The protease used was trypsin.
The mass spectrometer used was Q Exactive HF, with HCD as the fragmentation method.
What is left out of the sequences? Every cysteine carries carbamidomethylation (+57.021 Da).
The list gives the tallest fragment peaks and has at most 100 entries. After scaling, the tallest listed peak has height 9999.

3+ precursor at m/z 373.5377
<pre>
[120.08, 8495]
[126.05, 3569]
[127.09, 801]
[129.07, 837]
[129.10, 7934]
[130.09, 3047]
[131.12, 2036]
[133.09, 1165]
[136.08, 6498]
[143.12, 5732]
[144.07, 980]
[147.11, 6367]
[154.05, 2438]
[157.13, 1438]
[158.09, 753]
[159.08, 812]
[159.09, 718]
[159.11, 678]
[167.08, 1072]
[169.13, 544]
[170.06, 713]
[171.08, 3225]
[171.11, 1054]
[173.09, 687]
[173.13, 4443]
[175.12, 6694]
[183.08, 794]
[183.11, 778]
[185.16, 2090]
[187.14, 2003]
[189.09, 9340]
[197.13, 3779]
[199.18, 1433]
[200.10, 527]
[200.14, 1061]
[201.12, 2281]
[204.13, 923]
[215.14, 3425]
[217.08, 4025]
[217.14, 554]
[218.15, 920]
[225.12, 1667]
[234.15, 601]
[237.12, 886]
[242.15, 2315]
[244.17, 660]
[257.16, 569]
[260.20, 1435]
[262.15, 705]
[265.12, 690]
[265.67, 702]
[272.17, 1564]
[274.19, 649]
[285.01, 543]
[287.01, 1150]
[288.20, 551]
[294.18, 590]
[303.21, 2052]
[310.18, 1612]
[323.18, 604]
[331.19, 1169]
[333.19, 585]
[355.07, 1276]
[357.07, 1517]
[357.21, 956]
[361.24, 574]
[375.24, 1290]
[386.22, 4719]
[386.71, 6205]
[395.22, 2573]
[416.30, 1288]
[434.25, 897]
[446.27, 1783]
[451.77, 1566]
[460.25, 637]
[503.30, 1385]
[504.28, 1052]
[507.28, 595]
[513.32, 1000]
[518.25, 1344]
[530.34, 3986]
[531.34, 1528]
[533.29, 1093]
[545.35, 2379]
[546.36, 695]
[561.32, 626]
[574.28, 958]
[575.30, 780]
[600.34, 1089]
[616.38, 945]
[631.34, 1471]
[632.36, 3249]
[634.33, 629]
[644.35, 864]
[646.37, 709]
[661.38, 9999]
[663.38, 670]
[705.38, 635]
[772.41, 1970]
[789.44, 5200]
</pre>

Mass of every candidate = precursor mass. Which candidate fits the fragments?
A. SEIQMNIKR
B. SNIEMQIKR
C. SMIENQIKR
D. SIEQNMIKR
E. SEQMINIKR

Candidate A.

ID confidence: very strong, 99%
Fragment annotation: 661.38 = y5, 189.09 = a2, 175.12 = y1, 386.71 = y6-NH3++, 789.44 = y6, 217.08 = b2, 530.34 = y4, 395.22 = y6++, 303.21 = y2, 772.41 = y6-NH3, 451.77 = y7++, 416.30 = y3, 331.19 = y5++, 200.14 = y3-NH3++, 513.32 = y4-NH3, 644.35 = y5-NH3, 158.09 = y1-NH3, 265.67 = y4++, 507.28 = y8-H2O++, 257.16 = y4-NH3++